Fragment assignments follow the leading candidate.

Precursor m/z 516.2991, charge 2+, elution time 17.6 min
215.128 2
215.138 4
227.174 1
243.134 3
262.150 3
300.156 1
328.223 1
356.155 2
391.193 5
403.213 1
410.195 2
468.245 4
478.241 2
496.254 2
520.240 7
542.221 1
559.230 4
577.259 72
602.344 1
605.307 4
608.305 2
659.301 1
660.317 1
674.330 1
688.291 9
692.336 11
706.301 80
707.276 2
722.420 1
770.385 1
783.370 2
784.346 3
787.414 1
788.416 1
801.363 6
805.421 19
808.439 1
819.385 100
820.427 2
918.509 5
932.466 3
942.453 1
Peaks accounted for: [(468.245, "y4"), (605.307, "y5"), (692.336, "y6"), (805.421, "y7"), (403.213, "y7^2"), (918.509, "y8"), (227.174, "b2"), (722.420, "b7"), (674.330, "y6-H2O"), (787.414, "y7-H2O")]
Ranking:
1) LILSHSAYK, highly likely
Calculated monoisotopic mass: 1030.5811 Da
Precursor error: +2.4 ppm
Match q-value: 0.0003
Protein's organism: Brucella abortus
Measured neutral mass: 1030.584 Da
Likely co-fragmented peptide: TLLEGEESR, 2+, precursor 517.26. Ions: b2 215.138, y2 262.150, b3 328.223, y3 391.193, y4 520.240, y5 577.259, y6 706.301, y7 819.385, y8 932.466

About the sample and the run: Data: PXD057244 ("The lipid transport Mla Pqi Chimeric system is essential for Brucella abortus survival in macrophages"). The sample analysed here came from Brucella abortus. Sample conditions: material: cell lysate; extract: Strep-tag affinity pull-down of MpcA (MagStrep XT beads). Proteins were subjected to digestion with trypsin. The instrument in this experiment was timsTOF Pro.